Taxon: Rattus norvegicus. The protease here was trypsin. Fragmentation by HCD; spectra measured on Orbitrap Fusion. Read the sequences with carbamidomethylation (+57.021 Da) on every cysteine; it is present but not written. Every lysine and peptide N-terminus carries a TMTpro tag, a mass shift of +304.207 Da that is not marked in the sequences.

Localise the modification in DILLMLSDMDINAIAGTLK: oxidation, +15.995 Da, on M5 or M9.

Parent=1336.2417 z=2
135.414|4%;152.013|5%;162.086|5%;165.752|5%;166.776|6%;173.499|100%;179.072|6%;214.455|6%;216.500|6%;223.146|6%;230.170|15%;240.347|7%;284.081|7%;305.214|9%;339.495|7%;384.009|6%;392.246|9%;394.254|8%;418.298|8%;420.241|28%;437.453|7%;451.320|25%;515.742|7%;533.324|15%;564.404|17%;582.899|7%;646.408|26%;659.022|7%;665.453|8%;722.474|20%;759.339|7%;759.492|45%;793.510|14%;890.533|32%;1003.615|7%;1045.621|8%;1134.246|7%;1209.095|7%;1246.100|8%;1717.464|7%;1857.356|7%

ion(s): b5+ at 890.533 and b6+ at 1003.615 | fits: M9 | does not fit: M5. Position of the modification: M9. Written out: DILLMLSDM[Oxidation]DINAIAGTLK.

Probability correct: 99%
Peak identities: whole tag (305.21), a1+ (392.25), b1+ (420.24), y1+ (451.32), b2+ (533.32), y2+ (564.40), b3+ (646.41), y3+ (665.45), y4+ (722.47), b4+ (759.49), y5+ (793.51), b5+ (890.53), b6+ (1003.62)